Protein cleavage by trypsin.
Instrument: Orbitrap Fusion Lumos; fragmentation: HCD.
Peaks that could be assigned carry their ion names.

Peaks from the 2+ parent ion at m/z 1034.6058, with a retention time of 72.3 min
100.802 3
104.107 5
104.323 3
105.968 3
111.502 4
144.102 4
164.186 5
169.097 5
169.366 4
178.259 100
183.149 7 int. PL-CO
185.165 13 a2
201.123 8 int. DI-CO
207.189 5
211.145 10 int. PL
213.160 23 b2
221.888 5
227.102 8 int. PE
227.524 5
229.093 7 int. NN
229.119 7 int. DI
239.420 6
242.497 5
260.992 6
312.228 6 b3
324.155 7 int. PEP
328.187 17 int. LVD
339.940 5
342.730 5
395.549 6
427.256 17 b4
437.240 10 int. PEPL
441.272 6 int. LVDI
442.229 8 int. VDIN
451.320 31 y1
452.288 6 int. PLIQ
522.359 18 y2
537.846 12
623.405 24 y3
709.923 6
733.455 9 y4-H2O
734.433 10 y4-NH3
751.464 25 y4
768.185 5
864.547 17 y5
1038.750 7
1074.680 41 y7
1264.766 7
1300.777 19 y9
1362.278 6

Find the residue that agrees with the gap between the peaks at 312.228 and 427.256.
That is a gap of 115.028, so it matches aspartate (D) (residue mass 115.027).

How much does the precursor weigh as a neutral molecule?
It comes to 2067.197 Da, via (m/z − 1.00728) × 2.

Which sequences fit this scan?
VLVDINNPEPLIQTAK[TMTpro] (confidence 99%)

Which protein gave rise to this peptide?
T-complex protein 1 subunit epsilon (Cct5, P80316), residues 155 to 170.

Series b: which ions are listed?
b2, b3 and b4.

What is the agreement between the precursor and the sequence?
The m/z should be 1034.6023 in theory, so the error is +3.4 ppm.